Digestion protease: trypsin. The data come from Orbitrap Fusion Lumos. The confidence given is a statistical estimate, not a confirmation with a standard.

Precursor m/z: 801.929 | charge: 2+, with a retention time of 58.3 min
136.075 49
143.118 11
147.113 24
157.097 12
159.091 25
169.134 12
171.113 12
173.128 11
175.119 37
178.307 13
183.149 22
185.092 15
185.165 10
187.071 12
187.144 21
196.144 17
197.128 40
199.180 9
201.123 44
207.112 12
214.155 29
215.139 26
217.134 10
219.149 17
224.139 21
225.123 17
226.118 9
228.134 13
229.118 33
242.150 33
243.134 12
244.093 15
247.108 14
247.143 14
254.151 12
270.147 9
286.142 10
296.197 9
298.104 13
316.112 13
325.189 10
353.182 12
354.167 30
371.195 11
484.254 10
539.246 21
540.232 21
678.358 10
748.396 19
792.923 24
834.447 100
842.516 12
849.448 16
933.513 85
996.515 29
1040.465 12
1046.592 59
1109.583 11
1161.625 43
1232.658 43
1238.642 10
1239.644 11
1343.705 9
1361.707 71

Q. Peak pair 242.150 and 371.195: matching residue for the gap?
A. The peaks are 129.045 apart, matching glutamate (E) with residue mass 129.043.

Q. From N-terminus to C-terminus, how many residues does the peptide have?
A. Peptide length = 14 residues.

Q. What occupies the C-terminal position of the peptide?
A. Arginine (R)

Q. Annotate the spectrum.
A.
175.119 y1
678.358 y5
834.447 y7
933.513 y8
1046.592 y9
1161.625 y10
1232.658 y11
1361.707 y12
242.150 b2
371.195 b3
1343.705 y12-H2O
224.139 b2-H2O
225.123 b2-NH3
353.182 b3-H2O
354.167 b3-NH3
539.246 b5-H2O
540.232 b5-NH3
214.155 a2
792.923 precursor-H2O^2+
157.097 int. VG
187.071 int. AD
201.123 int. DI-CO
215.139 int. LE-CO
229.118 int. DI
243.134 int. LE
244.093 int. NE
298.104 int. EAD-H2O
316.112 int. EAD

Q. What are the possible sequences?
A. QLEADIVGVNEIFR - 0.99

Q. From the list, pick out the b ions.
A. b2 and b3.

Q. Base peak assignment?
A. mz=834.447; ion=y7; description=the last 7 residues (GVNEIFR), charge 1+